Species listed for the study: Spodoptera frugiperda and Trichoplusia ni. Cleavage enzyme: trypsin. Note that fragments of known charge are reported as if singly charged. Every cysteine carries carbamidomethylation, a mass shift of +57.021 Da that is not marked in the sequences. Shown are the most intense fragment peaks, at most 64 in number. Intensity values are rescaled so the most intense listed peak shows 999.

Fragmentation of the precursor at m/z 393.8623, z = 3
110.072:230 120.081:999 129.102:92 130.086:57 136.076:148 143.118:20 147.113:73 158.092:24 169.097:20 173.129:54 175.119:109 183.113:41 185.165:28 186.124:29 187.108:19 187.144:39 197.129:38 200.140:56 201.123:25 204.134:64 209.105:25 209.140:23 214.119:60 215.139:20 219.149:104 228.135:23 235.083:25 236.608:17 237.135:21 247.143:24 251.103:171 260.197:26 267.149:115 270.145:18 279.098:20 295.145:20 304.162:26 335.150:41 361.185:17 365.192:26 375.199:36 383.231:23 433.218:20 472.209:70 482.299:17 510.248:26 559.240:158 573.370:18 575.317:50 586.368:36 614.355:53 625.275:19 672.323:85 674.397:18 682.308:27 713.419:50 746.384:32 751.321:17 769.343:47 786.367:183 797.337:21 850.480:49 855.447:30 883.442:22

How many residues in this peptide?
Number of residues: 9.

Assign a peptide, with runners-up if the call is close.
FFVNLSHCR
ID confidence: confident, 99%

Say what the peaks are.
y1 175.119; y2 335.150; y3 472.209; y3++ 236.608; y4 559.240; y5 672.323; y6 786.367; b2 295.145; y1-NH3 158.092; y6-NH3 769.343; a2 267.149; int LS-CO 173.129; int LS-H2O 183.113; int VN-CO 186.124; int NL-CO 200.140; int LS 201.123; int VN 214.119; int FV-CO 219.149; int NL 228.135; int FV 247.143; int FVN 361.185; imm. H 110.072; imm. F 120.081

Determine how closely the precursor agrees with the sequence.
The error is -0.4 ppm relative to the theoretical m/z of 393.8624.

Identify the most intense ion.
The signal at m/z 120.081 corresponds to imm. F, namely the immonium ion of phenylalanine.